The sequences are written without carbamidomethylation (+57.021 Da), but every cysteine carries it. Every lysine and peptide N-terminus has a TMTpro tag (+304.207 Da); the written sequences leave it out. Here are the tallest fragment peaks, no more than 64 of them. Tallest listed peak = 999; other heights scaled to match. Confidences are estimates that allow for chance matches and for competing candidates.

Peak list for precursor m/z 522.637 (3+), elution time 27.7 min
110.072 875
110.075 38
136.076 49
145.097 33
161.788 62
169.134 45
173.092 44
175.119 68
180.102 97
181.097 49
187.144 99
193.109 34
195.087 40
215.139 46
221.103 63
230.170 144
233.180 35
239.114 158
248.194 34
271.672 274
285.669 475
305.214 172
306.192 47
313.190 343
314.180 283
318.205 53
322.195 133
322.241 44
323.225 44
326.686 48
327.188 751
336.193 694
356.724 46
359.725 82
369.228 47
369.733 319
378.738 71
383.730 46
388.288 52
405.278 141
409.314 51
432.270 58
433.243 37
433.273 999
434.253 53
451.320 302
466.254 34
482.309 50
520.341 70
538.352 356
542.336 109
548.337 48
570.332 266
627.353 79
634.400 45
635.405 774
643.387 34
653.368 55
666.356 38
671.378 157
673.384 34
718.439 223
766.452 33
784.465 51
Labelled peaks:
y1 +K 451.320
y2 +S 538.352
y3 +P 635.405
y3++ 318.205
b1 +Q 433.273
b2 +H 570.332
b2++ 285.669
b3 +T 671.378
b3++ 336.193
b4 +I 784.465
b5++ +M[Oxidation] 466.254
y2-H2O 520.341
y4-CH4SO 718.439
b3-H2O 653.368
b3-H2O++ 327.188
b4-H2O 766.452
b4-H2O++ 383.730
a1 405.278
a2 542.336
a3 643.387
int(TI-CO) 187.144
int(TI) 215.139
int(HT-H2O) 221.103
int(HT) 239.114
immonium H 110.072
intact tag 305.214
Candidate sequences:
1) QHTIM[Oxidation]PSK (99%)
Modifications: oxidation on M5 | Molecular formula: C56[13C]14H118N14[15N]4O19S | Calculated mass: 1564.8892 Da | Protein match: S-methyl-5'-thioadenosine phosphorylase (MTAP, Q13126) | Measured neutral mass: 1564.889 Da

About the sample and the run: Sample from Homo sapiens. Conditions of this sample: strain: PC3; fraction: 12. The enzyme used for digestion was trypsin. Tandem mass spectra were obtained on Q Exactive by means of HCD fragmentation.